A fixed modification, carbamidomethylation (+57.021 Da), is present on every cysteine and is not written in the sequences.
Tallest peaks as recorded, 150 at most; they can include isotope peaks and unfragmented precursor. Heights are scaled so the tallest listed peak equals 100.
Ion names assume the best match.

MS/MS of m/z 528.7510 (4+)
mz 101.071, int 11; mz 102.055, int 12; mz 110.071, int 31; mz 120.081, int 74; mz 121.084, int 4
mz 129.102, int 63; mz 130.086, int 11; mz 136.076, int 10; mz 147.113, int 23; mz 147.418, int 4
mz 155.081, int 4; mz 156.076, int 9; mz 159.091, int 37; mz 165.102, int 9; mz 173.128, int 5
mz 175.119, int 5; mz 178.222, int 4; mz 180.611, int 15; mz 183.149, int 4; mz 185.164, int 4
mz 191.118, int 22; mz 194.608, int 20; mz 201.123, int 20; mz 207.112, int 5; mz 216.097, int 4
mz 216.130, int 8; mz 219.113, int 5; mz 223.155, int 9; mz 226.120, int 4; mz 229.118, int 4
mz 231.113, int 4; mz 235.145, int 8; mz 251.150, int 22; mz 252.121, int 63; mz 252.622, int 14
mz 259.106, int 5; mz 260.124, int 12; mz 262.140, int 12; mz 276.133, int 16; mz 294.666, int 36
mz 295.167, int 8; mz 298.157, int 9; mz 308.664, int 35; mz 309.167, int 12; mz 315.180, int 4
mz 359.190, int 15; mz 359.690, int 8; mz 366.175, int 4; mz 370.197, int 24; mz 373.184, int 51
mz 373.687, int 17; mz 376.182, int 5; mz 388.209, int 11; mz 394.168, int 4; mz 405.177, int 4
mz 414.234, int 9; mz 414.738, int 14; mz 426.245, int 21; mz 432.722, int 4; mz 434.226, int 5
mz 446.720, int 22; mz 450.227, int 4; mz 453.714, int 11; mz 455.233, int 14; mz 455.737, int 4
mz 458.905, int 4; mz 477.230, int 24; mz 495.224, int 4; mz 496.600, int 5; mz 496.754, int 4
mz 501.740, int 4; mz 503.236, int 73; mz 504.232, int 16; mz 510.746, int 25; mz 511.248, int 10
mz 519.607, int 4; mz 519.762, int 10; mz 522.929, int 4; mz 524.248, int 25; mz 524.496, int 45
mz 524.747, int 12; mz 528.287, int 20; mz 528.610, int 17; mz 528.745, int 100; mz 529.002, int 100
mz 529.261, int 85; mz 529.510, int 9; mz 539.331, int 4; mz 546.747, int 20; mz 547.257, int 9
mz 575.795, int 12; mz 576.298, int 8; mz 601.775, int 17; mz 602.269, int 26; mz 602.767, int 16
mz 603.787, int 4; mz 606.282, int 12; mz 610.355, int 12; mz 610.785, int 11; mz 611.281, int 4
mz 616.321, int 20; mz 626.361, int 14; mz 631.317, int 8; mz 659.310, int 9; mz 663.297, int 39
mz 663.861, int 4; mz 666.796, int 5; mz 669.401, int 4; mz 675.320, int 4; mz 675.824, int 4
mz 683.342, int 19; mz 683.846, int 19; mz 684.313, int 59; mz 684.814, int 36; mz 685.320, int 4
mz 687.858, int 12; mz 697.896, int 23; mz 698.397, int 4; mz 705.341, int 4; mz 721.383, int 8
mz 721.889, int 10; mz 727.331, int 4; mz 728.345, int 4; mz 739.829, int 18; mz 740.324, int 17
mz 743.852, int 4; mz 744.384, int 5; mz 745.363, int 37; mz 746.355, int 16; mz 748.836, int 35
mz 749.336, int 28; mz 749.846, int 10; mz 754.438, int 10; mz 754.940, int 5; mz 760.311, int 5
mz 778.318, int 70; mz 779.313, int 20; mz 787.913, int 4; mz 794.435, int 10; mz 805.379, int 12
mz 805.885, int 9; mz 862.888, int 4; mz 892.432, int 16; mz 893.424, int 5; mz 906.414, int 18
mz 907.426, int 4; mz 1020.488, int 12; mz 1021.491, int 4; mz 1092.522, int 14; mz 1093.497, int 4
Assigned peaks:
Imm-Q 101.071
Imm-E 102.055
Imm-H 110.071
Imm-F 120.081
Imm-F M+1 121.084
y1-H2O 129.102
y1-NH3 130.086
y1 147.113
Imm-W 159.091
b3^2+ 194.608
int DL-CO 201.123
int TN 216.097
a2 223.155
int DL 229.118
b2 251.150
b4^2+ 252.121
b4^2+ M+1 252.622
y2 262.140
int FQ 276.133
b5^2+ 308.664
b5^2+ M+1 309.167
int WK 315.180
int LHD 366.175
b3-H2O 370.197
b6^2+ 373.184
b6^2+ M+1 373.687
y3 376.182
b3 388.209
int EFQ 405.177
b7^2+ 446.720
y8^2+ 453.714
y4 477.230
int HDLE 495.224
b8-H2O^2+ 501.740
b4 503.236
b4 M+1 504.232
b8^2+ 510.746
b8^2+ M+1 511.248
precursor-H2O^4+ 524.248
precursor-NH3^4+ 524.496
precursor-NH3^4+ M+1 524.747
precursor^4+ 528.745
precursor^4+ M+1 529.002
precursor^4+ M+2 529.261
precursor^4+ M+3 529.510
y9^2+ 546.747
y9^2+ M+1 547.257
y10-H2O^2+ 601.775
y10-NH3^2+ 602.269
y10-NH3^2+ M+1 602.767
b9^2+ 603.787
y10^2+ 610.785
y10^2+ M+1 611.281
b5 616.321
y6 663.297
y11^2+ 684.313
y11^2+ M+1 684.814
y11^2+ M+2 685.320
y12-H2O^2+ 739.829
y12-H2O^2+ M+1 740.324
b6 745.363
b6 M+1 746.355
y12^2+ 748.836
y12^2+ M+1 749.336
y12^2+ M+2 749.846
y7-H2O 760.311
y7 778.318
y7 M+1 779.313
y13^2+ 805.379
y13^2+ M+1 805.885
y14^2+ 862.888
b7 892.432
b7 M+1 893.424
y8 906.414
y8 M+1 907.426
b8 1020.488
b8 M+1 1021.491
Assignment: HLHDLEFQWKDGETNDK (almost certain, 99%)
Modifications: none
Molecular formula: C93H134N26O31
Share of listed intensity explained: 74%
Bond coverage: 14 of 16
Observed mass: 2110.975 Da
Order not fixed by the main ion series: H1-L2, G12-E13

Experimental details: Sample details: run type: standard; material: synthetic tryptic peptide pool. Instrument: Orbitrap Fusion ETD (fragmentation by HCD). Sample: chemically synthesised peptides.